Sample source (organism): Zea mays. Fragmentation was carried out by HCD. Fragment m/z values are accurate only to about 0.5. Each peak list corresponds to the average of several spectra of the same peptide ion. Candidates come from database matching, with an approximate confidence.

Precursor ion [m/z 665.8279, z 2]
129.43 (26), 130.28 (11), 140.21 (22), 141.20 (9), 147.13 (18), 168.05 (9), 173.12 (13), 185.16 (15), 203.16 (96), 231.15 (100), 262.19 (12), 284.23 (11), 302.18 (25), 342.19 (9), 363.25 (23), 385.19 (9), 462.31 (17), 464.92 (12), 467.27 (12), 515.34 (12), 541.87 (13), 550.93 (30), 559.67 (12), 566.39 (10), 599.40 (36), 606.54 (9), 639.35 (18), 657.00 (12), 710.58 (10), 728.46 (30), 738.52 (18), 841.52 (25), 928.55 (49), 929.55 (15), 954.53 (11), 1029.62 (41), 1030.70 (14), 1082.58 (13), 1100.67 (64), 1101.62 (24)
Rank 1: TEATSLEHVTDK
Confidence: 99%
PTMs: none
Calculated mass: 1329.6412 Da
Matched intensity: 78%
Order not shown by the fragments: T1-E2
Assignments: [(147.13, "y1"), (203.16, "a2"), (231.15, "b2"), (262.19, "y2"), (284.23, "b3-H2O"), (302.18, "b3"), (363.25, "y3"), (385.19, "b4-H2O"), (462.31, "y4"), (464.92, "y8++"), (515.34, "y9++"), (541.87, "y10-H2O++"), (550.93, "y10++"), (599.40, "y5"), (606.54, "y11-H2O++"), (657.00, "parent-H2O++"), (728.46, "y6"), (841.52, "y7"), (928.55, "y8"), (929.55, "y8 isotope"), (1029.62, "y9"), (1030.70, "y9 isotope"), (1082.58, "y10-H2O"), (1100.67, "y10"), (1101.62, "y10 isotope")]